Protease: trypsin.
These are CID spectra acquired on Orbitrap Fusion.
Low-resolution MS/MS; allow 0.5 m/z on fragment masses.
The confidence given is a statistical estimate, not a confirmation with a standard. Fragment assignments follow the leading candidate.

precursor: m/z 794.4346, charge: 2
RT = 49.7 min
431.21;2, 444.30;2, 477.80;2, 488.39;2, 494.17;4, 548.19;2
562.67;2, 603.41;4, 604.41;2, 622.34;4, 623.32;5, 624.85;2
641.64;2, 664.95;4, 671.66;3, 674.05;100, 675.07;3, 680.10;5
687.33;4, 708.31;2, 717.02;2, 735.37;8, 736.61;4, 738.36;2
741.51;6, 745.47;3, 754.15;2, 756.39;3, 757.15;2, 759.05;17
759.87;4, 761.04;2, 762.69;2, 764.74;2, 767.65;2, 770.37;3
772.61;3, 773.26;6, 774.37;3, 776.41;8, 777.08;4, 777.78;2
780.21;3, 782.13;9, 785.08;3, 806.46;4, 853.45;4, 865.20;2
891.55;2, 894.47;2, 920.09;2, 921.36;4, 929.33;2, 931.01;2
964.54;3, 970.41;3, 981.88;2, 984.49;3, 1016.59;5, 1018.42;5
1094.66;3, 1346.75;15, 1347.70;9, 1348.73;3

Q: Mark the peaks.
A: 494.17 is y4; 622.34 is y5; 735.37 is y6; 806.46 is y7; 1346.75 is y12; 674.05 is y12++; 853.45 is b8; 1094.66 is b10; 1347.70 is y12 iso1

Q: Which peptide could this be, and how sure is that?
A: LQPNESIALQVM(ox)TK, very high